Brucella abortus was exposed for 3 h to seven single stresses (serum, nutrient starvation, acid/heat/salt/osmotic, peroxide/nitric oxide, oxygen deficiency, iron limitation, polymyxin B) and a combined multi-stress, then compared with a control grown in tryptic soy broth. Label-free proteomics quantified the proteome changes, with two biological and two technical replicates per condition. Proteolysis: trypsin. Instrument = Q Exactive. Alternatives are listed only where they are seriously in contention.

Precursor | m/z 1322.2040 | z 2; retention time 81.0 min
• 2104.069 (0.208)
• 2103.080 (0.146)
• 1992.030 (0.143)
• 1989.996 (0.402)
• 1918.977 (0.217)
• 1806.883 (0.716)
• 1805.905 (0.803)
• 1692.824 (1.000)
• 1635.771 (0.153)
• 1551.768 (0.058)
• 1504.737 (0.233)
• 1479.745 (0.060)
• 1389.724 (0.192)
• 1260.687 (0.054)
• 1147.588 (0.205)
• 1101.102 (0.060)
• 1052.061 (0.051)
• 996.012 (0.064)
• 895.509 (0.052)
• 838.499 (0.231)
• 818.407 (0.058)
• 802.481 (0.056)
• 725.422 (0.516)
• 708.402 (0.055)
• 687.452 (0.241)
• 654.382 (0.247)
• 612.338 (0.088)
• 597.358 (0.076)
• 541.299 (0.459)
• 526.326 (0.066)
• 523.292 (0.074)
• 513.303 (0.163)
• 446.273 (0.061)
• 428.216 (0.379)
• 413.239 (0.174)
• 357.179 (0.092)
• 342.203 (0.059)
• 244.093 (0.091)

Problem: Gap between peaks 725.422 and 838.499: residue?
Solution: With a residue mass of 113.084, leucine or isoleucine (L/I) matches the gap of 113.077.

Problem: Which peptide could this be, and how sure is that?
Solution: ALQDIIAILGMDELSEEDKLTVAR, probability 0.99

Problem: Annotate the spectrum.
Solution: internal-QD 244.09, internal-DII 342.20, internal-LQD 357.18, internal-DIIA 413.24, b4 428.22, y4 446.27, a5 513.30, b5-H2O 523.29, b5 541.30, b6 654.38, y6 687.45, b7-NH3 708.40, b7 725.42, y7 802.48, y14(2+) 818.41, b8 838.50, y19(2+) 1052.06, y10 1147.59, y11 1260.69, y12 1389.72, y13 1504.74, y14 1635.77, y15 1692.82, y16 1805.91, y17 1918.98, y18 1990.00, y19 2103.08, y19+i 2104.07

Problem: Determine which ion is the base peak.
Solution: Peak at m/z 1692.824, assigned y15: the last 15 residues (GMDELSEEDKLTVAR), charge 1+.

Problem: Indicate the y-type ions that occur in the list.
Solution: y4, y6, y7, y10, y11, y12, y13, y14, y15, y16, y17, y18 and y19.